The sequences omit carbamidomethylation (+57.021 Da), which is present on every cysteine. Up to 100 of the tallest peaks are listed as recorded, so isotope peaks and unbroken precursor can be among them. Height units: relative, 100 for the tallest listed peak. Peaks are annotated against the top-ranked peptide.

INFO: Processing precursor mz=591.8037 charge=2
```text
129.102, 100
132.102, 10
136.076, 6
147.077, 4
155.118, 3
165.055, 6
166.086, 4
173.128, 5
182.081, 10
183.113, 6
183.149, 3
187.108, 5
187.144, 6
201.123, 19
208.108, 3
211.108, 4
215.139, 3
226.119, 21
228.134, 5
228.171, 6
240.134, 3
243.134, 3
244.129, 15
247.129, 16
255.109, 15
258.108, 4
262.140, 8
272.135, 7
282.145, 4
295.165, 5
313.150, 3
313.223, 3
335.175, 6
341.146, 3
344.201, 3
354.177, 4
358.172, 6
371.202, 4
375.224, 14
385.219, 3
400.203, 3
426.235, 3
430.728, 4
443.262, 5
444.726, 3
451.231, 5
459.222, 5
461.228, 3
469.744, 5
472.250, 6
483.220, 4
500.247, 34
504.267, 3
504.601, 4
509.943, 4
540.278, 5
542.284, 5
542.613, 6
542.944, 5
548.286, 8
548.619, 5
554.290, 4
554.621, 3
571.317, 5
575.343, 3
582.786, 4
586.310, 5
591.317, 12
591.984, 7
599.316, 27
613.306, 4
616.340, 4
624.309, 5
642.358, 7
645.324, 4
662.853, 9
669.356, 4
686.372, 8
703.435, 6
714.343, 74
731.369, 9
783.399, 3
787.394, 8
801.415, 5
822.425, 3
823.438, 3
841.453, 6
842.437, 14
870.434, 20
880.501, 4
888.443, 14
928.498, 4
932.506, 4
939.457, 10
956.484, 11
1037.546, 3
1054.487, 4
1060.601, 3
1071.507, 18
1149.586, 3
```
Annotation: {"182.081": "y1 +Y", "295.165": "y2 +I", "244.129": "b2 +KD", "443.262": "b4 +AK", "645.324": "b6 +SD", "787.394": "b8 +AA", "888.443": "b9 +T", "444.726": "b9++", "226.119": "b2-H2O", "426.235": "b4-NH3", "870.434": "b9-H2O", "136.076": "Imm-Y"}
Suggested sequence: KDAKSDAATIY (90%)
Formula: C51H83N13O19; Calculated monoisotopic mass: 1181.5928 Da; Mass error: +0.0 ppm; Explained intensity: 14%; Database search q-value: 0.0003; Source protein: Protein disulfide-isomerase 1 (pdi-1, Q17967); Location: 158-168; Stretches of unproven order: K1-D2, A3-K4, S5-D6

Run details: Species: Caenorhabditis elegans. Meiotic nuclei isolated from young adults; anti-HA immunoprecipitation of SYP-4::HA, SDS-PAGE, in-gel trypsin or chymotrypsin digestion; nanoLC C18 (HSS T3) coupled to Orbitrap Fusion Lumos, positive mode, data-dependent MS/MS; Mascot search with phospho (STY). Sample details: strain: syp-4::ha(ie29); gfp::cosa-1(meIs8); genotype: HA-tagged SYP-4, GFP-tagged COSA-1; material: meiotic nuclei from germline; time: young adult (48 hours after L1); medium: peptone-enriched nematode growth medium with E. coli OP50; treatment: bait: anti-HA antibody (SYP-4::HA); extract: anti-HA immunoprecipitation, in-gel digestion. Digestion enzyme: chymotrypsin.